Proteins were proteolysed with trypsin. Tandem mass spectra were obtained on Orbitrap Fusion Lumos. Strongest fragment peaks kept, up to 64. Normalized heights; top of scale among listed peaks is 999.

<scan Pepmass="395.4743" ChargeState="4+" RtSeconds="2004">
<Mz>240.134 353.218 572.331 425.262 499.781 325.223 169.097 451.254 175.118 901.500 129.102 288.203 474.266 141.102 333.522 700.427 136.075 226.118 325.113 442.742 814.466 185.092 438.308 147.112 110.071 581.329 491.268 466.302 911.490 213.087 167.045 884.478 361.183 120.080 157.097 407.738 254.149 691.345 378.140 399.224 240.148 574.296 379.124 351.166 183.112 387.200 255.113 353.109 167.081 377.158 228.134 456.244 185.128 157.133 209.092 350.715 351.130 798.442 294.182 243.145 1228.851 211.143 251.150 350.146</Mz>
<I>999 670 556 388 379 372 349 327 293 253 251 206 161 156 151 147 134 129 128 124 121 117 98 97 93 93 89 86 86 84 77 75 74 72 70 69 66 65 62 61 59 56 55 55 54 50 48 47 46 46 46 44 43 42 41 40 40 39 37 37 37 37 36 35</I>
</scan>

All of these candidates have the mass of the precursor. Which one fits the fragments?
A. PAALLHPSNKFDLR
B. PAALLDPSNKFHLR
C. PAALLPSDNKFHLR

Candidate B. Series b and y, matched ions: 10 for A, 17 for B and 12 for C.

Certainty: high, 99%
Fragment matches: 175.118 (y1), 288.203 (y2), 425.262 (y3), 572.331 (y4), 700.427 (y5), 350.715 (y5(2+)), 814.466 (y6), 407.738 (y6(2+)), 901.500 (y7), 451.254 (y7(2+)), 499.781 (y8(2+)), 333.522 (y8(3+)), 169.097 (b2), 240.134 (b3), 353.218 (b4), 466.302 (b5), 581.329 (b6), 399.224 (y6-NH3(2+)), 884.478 (y7-NH3), 442.742 (y7-NH3(2+)), 491.268 (y8-NH3(2+)), 141.102 (a2), 325.223 (a4), 438.308 (a5), 157.097 (PS-CO internal), 157.133 (AL-CO internal), 167.081 (PS-H2O internal), 185.092 (PS internal), 185.128 (AL internal), 213.087 (DP internal), 243.145 (NK internal), 251.150 (HL internal), 574.296 (PSNKF internal), 110.071 (Imm-H), 120.080 (Imm-F)